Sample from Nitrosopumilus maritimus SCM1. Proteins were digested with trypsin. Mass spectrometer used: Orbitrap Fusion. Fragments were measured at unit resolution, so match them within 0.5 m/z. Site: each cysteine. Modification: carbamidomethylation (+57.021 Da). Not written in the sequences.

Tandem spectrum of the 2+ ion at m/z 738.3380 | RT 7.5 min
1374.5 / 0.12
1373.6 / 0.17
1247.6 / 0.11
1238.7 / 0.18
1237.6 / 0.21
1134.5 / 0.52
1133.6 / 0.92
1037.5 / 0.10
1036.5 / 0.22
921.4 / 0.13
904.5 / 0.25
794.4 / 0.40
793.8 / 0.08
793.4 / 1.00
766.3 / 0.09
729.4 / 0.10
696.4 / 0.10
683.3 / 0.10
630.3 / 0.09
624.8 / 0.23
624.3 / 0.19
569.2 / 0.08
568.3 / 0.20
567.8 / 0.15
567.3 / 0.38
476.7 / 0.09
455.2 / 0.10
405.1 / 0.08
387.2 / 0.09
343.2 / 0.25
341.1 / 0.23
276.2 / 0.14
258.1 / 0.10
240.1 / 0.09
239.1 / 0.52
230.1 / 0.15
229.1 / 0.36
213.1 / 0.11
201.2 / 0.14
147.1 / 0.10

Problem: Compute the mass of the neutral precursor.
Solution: Using (m/z − 1.00728) × 2, the mass is 1474.661 Da.

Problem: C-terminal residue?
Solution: It is lysine (K).

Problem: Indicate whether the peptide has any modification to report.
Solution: No modification to report.

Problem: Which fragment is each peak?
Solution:
m/z 793.4: y6
m/z 1133.6: y9
m/z 1134.5: y9 iso1
m/z 567.3: y9++
m/z 229.1: b2
m/z 904.5: y7-NH3
m/z 343.2: b3
m/z 1036.5: y8
m/z 568.3: y4
m/z 624.3: y10++
m/z 201.2: a2
m/z 276.2: y2
m/z 921.4: y7
m/z 1247.6: y10
m/z 729.4: prec-H2O++
m/z 696.4: y5
m/z 1037.5: y8 iso1
m/z 683.3: b6
m/z 147.1: y1
m/z 258.1: y2-H2O
m/z 387.2: y3-H2O
m/z 569.2: y4 iso1
m/z 405.1: y3

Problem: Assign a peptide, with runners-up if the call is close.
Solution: IDNPDQPQYEEK
Assignment confidence: secure, 99%

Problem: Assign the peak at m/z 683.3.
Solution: m/z: 683.3 | Ion: b6 | Description: the first 6 residues (IDNPDQ), charge 1+

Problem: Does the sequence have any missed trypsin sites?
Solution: None.